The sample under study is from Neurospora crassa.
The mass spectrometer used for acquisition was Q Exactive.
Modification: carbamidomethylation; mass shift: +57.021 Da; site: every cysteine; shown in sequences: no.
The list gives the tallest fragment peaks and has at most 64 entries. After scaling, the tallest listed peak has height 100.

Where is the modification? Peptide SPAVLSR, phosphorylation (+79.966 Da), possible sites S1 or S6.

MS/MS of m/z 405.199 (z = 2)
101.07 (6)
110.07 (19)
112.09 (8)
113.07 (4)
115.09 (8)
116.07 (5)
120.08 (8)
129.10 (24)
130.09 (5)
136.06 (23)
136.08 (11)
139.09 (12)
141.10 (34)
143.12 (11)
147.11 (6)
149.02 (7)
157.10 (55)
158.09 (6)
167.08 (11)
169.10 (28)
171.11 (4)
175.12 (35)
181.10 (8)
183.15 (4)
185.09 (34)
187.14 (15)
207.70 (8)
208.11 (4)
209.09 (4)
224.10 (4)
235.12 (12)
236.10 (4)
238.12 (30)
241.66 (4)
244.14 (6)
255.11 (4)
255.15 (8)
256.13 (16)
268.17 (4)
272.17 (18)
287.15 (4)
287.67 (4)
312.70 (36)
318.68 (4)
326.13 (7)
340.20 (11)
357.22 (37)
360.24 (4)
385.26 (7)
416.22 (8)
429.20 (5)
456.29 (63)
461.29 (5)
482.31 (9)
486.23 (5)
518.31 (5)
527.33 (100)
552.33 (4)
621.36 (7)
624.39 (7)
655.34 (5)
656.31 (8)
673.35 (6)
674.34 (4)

Position of the modification: S6. Written out: SPAVLS[+79.9663]R. What is seen for b2 at 185.09 and b3 at 256.13 fits S6 and does not fit S1.

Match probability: 0.99
Interpreted peaks: 112.09 = Imm-R-NH3; 141.10 = PA-CO internal; 143.12 = AV-CO internal; 157.10 = a2; 158.09 = y1-NH3; 167.08 = b2-H2O; 169.10 = PA internal; 171.11 = AV internal; 175.12 = y1; 185.09 = b2; 238.12 = b3-H2O; 244.14 = y2-H3PO4; 256.13 = b3; 268.17 = PAV internal; 312.70 = y6-H3PO4^2; 357.22 = y3-H3PO4; 456.29 = y4-H3PO4; 527.33 = y5-H3PO4; 624.39 = y6-H3PO4